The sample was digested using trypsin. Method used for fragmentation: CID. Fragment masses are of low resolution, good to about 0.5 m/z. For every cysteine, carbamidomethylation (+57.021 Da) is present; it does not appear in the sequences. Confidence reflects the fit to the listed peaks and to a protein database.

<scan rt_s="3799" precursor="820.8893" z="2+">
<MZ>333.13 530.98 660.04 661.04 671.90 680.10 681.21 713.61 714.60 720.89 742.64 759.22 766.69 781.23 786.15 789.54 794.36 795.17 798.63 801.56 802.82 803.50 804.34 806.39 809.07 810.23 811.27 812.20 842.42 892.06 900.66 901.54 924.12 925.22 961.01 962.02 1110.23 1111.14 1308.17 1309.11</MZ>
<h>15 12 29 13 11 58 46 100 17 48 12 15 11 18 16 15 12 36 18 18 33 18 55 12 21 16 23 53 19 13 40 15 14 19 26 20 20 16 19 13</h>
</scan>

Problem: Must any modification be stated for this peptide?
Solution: No reportable modification.

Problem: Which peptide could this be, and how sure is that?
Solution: SLTNDWEDPLHWK
Confidence: 0.99

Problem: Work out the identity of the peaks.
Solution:
- 333.13: y2
- 530.98: b5
- 680.10: y5
- 720.89: y11^2
- 795.17: y6
- 924.12: y7
- 961.01: b8
- 962.02: b8 13C
- 1110.23: y8
- 1111.14: y8 13C
- 1308.17: b11
- 1309.11: b11 13C

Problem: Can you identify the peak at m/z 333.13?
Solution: Assignment for m/z 333.13: y2, i.e. the last 2 residues (WK), charge 1+.

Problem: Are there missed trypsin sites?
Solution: No, none.